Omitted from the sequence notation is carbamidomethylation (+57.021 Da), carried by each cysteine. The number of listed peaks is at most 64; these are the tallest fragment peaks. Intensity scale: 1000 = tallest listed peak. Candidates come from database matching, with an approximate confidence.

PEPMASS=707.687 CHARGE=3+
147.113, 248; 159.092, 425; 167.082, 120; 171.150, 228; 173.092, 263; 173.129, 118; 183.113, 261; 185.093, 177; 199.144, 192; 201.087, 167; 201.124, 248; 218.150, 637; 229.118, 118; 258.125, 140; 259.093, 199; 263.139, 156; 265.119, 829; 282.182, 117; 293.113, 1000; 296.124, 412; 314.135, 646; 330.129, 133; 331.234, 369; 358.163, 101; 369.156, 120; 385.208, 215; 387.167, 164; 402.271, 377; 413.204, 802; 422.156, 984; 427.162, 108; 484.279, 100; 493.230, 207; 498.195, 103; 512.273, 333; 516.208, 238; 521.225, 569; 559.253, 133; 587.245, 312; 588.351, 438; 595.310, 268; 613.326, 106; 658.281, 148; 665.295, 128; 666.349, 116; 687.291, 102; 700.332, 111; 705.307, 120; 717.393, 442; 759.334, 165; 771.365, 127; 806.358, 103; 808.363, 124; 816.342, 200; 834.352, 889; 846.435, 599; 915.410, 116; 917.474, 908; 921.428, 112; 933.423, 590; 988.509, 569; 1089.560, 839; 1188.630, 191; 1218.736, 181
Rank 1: YEEVPSEVVTAAEEWAIAK
Match confidence: firm
Elemental formula: C96H145N21O33
Calculated monoisotopic mass: 2120.0314 Da
Share of listed intensity explained: 83%
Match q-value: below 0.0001
Annotation:
- y1, 147.11
- y2, 218.15
- y3, 331.23
- y4, 402.27
- y5, 588.35
- y6, 717.39
- y7, 846.44
- y8, 917.47
- y9, 988.51
- y10, 1089.56
- y11, 1188.63
- b2, 293.11
- b3, 422.16
- b4, 521.23
- b6, 705.31
- b7, 834.35
- b8, 933.42
- y2-17, 201.12
- b7-18, 816.34
- b8-18, 915.41
- a2, 265.12
- a4, 493.23
- a7, 806.36
- int(PS-18), 167.08
- int(VV-28), 171.15
- int(TA), 173.09
- int(PS), 185.09
- int(VV), 199.14
- int(AE), 201.09
- int(EV), 229.12
- int(WA), 258.13
- int(EE), 259.09
- int(PSE-18), 296.12
- int(PSE), 314.14
- int(AEE), 330.13
- int(EEV), 358.16
- int(EWA-18), 369.16
- int(EWA), 387.17
- int(EVPS), 413.20
- int(PSEVV), 512.27
- int(AEEW), 516.21
- immonium W, 159.09

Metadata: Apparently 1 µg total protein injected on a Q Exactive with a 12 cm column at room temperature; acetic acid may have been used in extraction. Peptides were produced with trypsin as the protease. The data were collected using HCD fragmentation.